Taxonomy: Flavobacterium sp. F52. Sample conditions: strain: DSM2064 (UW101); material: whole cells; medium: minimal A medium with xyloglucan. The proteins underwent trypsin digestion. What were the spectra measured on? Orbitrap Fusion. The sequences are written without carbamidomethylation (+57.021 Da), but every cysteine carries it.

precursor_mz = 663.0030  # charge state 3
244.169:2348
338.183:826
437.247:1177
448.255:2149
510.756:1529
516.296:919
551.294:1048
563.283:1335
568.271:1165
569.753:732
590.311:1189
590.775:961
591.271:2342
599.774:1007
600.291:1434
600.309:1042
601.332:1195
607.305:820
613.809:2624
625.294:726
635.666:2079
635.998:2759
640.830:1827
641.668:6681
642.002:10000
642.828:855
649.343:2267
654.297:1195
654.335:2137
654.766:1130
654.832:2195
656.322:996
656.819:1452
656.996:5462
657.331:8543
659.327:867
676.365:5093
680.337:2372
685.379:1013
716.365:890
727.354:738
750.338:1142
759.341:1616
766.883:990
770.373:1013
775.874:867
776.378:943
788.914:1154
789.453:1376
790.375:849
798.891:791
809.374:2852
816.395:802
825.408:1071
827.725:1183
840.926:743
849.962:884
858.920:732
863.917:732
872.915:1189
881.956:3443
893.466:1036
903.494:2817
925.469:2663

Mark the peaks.
244.169 (y2); 448.255 (y4); 563.283 (y5); 676.365 (y6); 789.453 (y7); 903.494 (y8); 516.296 (y9²⁺); 654.335 (y11²⁺); 775.874 (y13²⁺); 825.408 (y14²⁺); 881.956 (y15²⁺); 925.469 (y16²⁺); 338.183 (b3); 437.247 (b4); 551.294 (b5); 680.337 (b6); 809.374 (b7); 599.774 (b10²⁺); 656.322 (b11²⁺); 770.373 (b13²⁺); 798.891 (b14²⁺); 659.327 (y6-NH3); 766.883 (y13-H2O²⁺); 816.395 (y14-H2O²⁺); 849.962 (y15-CH4SO²⁺); 893.466 (y16-CH4SO²⁺); 590.775 (b10-H2O²⁺); 591.271 (b10-NH3²⁺); 790.375 (b14-NH3²⁺); 863.917 (b15-NH3²⁺); 641.668 (precursor-CH4SO³⁺); 656.996 (precursor-H2O³⁺); 657.331 (precursor-NH3³⁺); 642.002 (precursor-CH4SO³⁺ iso1); 654.832 (y11²⁺ iso1); 656.819 (b11²⁺ iso1); 776.378 (y13²⁺ iso1)

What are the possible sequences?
{"HSLVNEEM[Oxidation]KNIIDGFPK": "high, 99%"}